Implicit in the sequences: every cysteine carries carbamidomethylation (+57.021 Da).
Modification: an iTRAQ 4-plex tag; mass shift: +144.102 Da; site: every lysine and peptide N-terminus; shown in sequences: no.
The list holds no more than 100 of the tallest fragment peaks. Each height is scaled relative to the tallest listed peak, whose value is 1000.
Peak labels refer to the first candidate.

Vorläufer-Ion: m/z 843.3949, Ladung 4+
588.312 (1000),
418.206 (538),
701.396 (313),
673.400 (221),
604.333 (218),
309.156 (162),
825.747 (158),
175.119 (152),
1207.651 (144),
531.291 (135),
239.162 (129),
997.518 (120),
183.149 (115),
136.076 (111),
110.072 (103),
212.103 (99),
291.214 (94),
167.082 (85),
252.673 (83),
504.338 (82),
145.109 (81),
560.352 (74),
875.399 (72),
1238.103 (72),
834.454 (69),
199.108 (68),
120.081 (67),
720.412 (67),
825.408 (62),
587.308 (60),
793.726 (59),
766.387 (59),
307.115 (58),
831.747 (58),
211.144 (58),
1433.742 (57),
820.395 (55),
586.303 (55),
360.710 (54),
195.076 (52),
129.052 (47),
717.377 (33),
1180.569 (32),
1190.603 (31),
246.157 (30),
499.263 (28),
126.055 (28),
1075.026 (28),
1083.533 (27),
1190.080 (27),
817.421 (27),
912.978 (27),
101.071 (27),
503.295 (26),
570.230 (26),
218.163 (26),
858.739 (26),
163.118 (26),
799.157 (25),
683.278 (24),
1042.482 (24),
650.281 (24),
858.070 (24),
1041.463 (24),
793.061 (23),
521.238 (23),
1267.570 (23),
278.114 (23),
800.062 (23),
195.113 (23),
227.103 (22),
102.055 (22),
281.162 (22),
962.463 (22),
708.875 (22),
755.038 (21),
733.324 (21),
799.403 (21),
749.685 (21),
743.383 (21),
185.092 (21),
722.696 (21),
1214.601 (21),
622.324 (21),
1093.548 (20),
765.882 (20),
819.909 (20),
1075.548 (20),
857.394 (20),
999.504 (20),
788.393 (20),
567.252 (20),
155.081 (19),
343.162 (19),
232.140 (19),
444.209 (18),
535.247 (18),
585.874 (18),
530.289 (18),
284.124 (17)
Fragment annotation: [(175.119, "y1"), (504.338, "y3"), (252.673, "y3++"), (720.412, "y5"), (360.710, "y5++"), (834.454, "y6"), (997.518, "y7"), (499.263, "y7++"), (1207.651, "y9"), (604.333, "y9++"), (1433.742, "y11"), (717.377, "y11++"), (1042.482, "y26+++"), (246.157, "b1"), (418.206, "b3"), (531.291, "b4"), (588.312, "b5"), (701.396, "b6"), (788.393, "b14-H3PO4++"), (218.163, "a1"), (503.295, "a4"), (673.400, "a6"), (183.149, "int. IP-CO"), (195.113, "int. PP"), (199.108, "int. PE-CO"), (211.144, "int. IP"), (212.103, "int. PN"), (227.103, "int. PE"), (278.114, "int. YN"), (309.156, "int. PPN"), (343.162, "int. GDLG"), (650.281, "int. PPNPED"), (102.055, "imm E"), (136.076, "imm Y"), (145.109, "cleaved tag")]
Best match: TGDLGIPPNPEDRS[Phospho]PS[Phospho]PEPIYNSEGKR (prob. 99%)
Mods: phosphorylation on S14 and phosphorylation on S16
Formula: C133[13C]6H222N38[15N]2O53P2
Precursor mass error: -0.5 ppm
Matched intensity: 63%
Bond coverage: 12 of 26
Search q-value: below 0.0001
Protein match: Splicing factor 1 (Sf1, Q64213)
Position in protein: 67-93
Residues the ladder does not order: G2-D3, P7-S16, P17-E18, P19-I20, S23-E24, G25-K26

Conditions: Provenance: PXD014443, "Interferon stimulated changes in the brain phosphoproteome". The sample was prepared from Mus musculus. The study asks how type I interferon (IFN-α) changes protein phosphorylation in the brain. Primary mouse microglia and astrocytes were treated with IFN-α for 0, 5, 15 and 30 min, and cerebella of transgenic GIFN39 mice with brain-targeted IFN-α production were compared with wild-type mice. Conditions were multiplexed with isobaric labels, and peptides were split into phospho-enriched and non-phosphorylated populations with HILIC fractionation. Conditions of this sample: material: primary astrocytes; extract: singly phosphorylated peptides; fraction: 2. Digested with trypsin. Spectra were acquired on Q Exactive.